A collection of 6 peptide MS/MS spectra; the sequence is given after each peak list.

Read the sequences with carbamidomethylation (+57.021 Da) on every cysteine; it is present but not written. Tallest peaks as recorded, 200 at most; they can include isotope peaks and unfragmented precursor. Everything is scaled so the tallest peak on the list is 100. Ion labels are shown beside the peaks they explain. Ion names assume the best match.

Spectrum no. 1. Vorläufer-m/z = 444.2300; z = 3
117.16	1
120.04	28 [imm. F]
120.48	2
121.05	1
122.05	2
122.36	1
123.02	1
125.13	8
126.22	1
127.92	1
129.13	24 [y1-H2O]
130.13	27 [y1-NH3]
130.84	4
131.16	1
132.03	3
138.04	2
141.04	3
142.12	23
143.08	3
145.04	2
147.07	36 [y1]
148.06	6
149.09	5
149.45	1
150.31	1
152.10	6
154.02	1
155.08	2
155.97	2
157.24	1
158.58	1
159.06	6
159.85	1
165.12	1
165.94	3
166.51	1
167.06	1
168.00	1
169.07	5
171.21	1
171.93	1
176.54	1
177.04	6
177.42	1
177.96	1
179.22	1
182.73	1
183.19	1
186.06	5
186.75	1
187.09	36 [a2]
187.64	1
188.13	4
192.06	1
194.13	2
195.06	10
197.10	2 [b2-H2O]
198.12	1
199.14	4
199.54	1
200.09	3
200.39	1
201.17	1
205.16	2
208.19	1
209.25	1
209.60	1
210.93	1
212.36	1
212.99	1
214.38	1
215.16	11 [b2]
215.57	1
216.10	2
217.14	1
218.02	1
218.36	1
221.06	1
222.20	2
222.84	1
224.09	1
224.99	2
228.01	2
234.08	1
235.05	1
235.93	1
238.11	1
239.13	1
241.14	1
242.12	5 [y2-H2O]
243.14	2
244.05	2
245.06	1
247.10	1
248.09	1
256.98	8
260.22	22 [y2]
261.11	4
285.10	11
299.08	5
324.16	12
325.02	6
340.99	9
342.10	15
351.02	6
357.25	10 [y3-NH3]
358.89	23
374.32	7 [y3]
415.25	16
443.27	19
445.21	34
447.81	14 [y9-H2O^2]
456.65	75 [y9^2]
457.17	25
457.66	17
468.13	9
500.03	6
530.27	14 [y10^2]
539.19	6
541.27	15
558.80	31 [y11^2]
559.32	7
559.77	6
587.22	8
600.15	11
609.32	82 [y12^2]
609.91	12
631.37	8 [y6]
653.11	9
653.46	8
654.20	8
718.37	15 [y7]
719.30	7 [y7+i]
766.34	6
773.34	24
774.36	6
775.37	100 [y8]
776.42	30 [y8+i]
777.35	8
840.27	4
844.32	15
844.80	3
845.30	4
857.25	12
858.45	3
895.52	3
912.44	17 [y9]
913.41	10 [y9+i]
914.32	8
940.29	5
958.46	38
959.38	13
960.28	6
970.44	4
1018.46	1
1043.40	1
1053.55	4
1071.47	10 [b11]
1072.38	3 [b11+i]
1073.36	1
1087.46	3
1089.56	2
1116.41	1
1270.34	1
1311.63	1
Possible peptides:
#1 ITGFHGSADANLK	99%
Bonds covered: 10 of 12; Neutral mass: 1329.668 Da; Order not fixed by the main ion series: A8-A10

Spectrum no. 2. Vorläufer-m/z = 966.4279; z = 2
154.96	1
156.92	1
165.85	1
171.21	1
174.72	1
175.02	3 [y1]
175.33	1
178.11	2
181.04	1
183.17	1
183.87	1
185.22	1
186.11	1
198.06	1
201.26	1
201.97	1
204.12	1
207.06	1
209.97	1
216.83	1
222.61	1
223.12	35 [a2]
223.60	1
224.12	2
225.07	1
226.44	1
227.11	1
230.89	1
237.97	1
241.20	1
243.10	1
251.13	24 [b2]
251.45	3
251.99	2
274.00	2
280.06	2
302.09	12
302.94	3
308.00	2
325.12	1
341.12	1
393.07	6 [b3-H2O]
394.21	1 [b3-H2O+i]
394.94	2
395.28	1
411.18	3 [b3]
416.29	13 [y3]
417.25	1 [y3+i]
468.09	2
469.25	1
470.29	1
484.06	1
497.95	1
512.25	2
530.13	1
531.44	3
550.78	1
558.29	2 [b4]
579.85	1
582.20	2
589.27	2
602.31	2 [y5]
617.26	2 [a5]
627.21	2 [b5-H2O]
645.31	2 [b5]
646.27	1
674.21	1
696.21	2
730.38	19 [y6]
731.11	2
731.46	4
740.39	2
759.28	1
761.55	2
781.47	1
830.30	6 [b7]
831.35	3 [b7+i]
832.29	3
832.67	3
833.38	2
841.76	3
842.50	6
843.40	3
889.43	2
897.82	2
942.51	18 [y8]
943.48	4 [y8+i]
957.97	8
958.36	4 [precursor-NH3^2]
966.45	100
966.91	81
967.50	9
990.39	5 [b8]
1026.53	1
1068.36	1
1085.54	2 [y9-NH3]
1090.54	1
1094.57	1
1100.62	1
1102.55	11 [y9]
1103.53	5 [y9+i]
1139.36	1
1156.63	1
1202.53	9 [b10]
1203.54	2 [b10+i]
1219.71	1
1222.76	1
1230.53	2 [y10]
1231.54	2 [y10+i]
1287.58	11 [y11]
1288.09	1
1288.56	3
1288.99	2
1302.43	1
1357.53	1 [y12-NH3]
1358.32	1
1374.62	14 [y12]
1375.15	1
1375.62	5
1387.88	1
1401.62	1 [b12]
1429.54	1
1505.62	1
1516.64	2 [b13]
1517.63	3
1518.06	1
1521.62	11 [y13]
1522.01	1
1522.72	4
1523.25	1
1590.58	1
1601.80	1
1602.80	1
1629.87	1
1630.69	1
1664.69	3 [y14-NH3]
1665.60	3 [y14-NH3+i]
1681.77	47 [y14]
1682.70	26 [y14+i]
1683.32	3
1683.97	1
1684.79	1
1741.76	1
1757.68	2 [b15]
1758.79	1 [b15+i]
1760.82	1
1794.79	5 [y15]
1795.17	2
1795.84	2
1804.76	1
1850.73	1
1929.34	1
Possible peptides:
#1 HICFSGQCPDQADLQR	99%
Bonds covered: 13 of 15; Neutral mass: 1930.841 Da; Order not fixed by the main ion series: P9-D10, L14-Q15

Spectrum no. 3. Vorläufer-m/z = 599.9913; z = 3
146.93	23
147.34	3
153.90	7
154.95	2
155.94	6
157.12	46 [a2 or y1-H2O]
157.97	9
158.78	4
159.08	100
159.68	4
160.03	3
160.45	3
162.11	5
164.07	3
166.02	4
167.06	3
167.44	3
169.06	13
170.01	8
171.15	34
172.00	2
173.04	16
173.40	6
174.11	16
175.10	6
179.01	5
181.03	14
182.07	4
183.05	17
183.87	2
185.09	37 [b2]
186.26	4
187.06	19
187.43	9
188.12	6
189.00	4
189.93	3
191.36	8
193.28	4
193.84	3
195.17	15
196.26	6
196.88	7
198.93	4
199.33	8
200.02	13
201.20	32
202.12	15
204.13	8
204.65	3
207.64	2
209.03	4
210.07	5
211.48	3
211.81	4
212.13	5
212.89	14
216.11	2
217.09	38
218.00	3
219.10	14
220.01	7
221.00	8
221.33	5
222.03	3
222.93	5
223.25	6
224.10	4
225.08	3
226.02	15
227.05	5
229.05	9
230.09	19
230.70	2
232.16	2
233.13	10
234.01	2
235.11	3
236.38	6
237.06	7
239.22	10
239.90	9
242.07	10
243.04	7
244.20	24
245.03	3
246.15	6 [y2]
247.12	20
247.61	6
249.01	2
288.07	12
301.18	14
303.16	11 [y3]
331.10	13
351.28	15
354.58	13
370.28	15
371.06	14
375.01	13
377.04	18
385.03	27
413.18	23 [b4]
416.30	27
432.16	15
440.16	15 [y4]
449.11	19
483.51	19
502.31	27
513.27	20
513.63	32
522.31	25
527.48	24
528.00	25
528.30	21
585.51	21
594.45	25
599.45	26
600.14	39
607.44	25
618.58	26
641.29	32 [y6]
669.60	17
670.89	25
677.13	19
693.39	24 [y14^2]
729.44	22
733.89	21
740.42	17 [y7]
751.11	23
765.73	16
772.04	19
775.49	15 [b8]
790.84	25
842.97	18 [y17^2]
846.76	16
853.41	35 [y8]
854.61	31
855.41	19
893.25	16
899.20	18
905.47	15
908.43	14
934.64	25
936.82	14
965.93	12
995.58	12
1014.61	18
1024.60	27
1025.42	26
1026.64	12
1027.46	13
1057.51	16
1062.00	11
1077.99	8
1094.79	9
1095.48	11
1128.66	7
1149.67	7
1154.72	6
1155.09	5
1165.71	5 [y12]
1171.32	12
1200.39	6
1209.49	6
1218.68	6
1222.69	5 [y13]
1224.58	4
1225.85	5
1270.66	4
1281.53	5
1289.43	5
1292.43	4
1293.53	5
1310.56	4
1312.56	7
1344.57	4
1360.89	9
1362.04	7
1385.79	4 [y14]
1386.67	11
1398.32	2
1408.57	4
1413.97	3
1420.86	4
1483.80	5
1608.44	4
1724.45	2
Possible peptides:
#1 IAVEYGAAGIIVSNHGAR	90%
Bonds covered: 12 of 17; Neutral mass: 1796.952 Da; Order not fixed by the main ion series: V3-E4, G9-I10, S13-N14, A17-R18

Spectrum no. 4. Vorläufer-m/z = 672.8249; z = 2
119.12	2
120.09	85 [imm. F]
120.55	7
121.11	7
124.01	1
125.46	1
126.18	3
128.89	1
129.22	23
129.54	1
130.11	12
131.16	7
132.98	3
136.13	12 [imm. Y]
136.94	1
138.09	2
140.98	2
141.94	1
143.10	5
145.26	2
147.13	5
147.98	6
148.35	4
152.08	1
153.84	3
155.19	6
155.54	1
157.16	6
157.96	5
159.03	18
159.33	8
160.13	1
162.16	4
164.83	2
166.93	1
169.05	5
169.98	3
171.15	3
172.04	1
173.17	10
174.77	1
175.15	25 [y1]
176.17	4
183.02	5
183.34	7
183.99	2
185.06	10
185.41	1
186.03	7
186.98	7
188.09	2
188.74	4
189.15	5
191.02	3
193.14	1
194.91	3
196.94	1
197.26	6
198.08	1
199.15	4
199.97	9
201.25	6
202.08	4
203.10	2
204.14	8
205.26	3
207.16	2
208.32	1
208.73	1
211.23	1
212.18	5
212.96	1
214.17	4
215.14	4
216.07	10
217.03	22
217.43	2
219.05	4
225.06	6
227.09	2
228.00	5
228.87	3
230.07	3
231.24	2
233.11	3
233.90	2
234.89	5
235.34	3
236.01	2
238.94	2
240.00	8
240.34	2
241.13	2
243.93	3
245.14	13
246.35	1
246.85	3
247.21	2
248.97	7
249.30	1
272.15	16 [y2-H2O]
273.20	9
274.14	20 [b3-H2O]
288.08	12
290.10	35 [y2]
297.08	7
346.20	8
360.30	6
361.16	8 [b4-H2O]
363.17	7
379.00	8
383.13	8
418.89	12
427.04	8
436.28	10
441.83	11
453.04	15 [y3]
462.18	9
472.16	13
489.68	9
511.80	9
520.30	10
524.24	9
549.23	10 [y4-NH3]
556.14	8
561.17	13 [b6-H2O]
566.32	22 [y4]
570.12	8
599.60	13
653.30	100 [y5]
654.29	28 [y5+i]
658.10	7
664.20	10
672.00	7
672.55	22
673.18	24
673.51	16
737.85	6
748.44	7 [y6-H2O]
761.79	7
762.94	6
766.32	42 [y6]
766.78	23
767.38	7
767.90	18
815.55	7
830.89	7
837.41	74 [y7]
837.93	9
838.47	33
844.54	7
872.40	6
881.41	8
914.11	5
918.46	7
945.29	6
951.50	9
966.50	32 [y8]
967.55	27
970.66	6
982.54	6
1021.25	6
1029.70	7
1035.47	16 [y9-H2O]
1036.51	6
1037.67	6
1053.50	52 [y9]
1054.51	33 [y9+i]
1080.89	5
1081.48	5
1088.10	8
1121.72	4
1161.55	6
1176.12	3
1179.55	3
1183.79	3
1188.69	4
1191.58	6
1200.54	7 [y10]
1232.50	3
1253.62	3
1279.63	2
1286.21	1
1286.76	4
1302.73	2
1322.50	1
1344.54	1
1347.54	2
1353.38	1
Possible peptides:
#1 GSFSEALSLYDR	99%
Bonds covered: 10 of 11; Neutral mass: 1343.635 Da; Order not fixed by the main ion series: G1-S2

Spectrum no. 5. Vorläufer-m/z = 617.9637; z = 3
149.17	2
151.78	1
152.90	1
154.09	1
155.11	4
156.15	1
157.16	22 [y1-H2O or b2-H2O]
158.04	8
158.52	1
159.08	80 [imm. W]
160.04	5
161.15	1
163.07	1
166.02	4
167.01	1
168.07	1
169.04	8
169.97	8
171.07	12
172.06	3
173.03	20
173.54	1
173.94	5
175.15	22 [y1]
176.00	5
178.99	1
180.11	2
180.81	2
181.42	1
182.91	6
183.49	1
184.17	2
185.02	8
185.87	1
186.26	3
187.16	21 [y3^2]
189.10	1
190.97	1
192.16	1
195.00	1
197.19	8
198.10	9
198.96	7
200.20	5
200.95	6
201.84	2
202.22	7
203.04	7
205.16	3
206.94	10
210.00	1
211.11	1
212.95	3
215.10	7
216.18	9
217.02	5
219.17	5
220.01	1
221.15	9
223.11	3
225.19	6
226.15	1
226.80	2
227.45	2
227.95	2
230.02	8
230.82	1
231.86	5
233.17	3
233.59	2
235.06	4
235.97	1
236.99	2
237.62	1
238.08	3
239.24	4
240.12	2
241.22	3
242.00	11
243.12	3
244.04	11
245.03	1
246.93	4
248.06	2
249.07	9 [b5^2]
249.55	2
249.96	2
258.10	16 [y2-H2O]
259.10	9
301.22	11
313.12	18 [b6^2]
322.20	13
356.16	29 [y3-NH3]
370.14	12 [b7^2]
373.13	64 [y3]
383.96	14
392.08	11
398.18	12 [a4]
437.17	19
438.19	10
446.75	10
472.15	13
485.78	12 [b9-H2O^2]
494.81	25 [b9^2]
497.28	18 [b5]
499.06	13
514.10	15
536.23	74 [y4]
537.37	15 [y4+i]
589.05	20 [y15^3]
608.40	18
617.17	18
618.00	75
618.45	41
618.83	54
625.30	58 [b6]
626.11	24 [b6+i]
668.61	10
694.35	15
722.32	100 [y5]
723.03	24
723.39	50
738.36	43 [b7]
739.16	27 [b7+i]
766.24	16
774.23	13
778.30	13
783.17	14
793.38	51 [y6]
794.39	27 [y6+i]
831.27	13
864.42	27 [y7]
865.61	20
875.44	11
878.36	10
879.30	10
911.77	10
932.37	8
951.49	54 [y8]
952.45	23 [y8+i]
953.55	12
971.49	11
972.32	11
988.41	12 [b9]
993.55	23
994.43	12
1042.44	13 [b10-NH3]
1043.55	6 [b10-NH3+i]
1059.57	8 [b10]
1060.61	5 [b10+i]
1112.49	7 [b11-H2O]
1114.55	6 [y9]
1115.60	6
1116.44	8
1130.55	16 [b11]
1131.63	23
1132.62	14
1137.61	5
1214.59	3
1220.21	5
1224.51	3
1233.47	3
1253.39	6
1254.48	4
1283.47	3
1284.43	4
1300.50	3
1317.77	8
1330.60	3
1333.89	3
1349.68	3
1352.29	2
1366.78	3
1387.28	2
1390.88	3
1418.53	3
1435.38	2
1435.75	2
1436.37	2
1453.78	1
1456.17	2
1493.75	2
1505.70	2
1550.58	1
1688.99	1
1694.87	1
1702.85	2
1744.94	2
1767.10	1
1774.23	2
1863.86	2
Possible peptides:
#1 SSNHAQIYSAAWYPTR	99%
Bonds covered: 11 of 15; Neutral mass: 1850.869 Da; Order not fixed by the main ion series: S2-A5, P14-T15

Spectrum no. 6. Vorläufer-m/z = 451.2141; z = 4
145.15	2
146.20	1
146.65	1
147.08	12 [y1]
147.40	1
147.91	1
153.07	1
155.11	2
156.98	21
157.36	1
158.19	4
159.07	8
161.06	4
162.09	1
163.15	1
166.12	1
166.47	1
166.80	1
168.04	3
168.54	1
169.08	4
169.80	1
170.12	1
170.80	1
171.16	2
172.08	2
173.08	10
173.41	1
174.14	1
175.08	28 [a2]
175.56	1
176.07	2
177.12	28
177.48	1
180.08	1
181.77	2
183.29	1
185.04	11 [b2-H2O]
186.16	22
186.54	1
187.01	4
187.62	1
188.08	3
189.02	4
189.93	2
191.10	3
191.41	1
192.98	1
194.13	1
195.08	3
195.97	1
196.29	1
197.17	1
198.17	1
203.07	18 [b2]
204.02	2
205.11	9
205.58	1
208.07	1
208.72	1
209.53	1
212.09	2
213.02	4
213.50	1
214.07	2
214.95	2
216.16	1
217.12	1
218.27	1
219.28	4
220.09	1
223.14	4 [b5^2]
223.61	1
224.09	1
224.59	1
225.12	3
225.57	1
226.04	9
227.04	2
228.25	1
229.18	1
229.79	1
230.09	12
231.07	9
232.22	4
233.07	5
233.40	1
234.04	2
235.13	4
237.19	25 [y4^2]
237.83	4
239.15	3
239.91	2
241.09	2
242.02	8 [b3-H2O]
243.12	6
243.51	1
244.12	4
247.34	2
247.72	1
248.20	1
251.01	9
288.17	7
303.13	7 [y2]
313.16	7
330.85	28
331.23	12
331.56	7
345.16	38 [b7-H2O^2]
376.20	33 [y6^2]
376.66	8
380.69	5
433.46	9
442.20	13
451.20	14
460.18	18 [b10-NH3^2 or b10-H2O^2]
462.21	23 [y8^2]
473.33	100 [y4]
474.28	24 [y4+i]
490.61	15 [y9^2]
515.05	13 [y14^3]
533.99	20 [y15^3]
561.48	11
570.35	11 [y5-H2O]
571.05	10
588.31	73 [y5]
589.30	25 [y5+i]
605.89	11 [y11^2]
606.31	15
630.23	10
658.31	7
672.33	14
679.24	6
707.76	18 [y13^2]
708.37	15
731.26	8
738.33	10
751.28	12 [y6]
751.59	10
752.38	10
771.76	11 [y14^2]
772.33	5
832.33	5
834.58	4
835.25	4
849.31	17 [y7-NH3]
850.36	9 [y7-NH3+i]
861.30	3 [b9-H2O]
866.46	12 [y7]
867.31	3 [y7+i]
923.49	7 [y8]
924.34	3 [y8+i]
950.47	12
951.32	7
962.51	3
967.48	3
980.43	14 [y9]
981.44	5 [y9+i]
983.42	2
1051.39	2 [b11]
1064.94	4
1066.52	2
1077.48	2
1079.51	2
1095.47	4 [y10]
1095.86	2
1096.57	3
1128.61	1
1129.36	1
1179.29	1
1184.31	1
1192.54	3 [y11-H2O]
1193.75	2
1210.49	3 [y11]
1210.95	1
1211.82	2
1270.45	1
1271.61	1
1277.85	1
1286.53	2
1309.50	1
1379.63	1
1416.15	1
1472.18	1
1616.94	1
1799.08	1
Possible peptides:
#1 TTGKGFDDGGDYDGIRK	99%
Bonds covered: 14 of 16; Neutral mass: 1800.827 Da; Order not fixed by the main ion series: G14-I15

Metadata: organism=Arabidopsis thaliana. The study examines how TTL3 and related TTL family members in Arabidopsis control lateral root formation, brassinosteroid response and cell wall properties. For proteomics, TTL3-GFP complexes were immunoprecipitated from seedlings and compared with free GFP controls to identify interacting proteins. The proteins had been digested by trypsin. The instrument in this experiment was Orbitrap Fusion. Low-resolution MS/MS; allow 0.5 m/z on fragment masses.